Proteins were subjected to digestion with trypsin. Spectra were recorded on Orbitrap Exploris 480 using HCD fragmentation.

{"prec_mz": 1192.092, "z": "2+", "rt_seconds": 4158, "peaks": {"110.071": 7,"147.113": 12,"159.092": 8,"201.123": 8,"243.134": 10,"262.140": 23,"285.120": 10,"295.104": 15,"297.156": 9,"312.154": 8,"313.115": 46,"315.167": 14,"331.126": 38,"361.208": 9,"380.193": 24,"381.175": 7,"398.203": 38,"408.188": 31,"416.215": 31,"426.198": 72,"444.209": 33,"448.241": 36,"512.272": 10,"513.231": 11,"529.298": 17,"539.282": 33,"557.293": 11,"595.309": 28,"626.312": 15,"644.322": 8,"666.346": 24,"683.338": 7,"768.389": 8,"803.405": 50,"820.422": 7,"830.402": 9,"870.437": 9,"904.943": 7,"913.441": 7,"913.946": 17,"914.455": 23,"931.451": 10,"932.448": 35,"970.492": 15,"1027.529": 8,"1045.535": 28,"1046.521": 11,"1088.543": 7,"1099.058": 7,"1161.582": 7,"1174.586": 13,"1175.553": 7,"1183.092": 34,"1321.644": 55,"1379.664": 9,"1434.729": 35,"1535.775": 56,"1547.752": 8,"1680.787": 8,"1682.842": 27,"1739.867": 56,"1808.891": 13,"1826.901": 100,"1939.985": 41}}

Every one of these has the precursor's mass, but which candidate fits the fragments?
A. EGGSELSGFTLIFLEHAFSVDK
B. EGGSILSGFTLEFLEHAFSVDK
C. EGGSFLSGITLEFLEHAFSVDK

B fits best. Matched fragment ions of the b and y series: 11 for A, 25 for B and 15 for C.

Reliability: 0.98
Assignments:
mz,ion
110.07,immonium H
147.11,y1
201.12,internal SI
243.13,internal LE
262.14,y2
313.12,b4-H2O
315.17,internal GGSI
331.13,b4
361.21,y3
380.19,internal LEH
416.22,a5
426.20,b5-H2O
444.21,b5
448.24,y4
529.30,a6
539.28,b6-H2O
557.29,b6
595.31,y5
626.31,b7-H2O
644.32,b7
666.35,y6
683.34,b8-H2O
768.39,y13++
803.41,y7
830.40,b9-H2O
870.44,y15++
904.94,y16-H2O++
913.95,y16++
914.46,y16++ isotope
931.45,b10-H2O
932.45,y8
970.49,y17++
1027.53,y9-H2O
1045.54,y9
1099.06,y20++
1174.59,y10-H2O
1183.09,prec-H2O++
1321.64,y11
1434.73,y12
1535.78,y13
1682.84,y14
1739.87,y15
1808.89,y16-H2O
1826.90,y16
1939.99,y17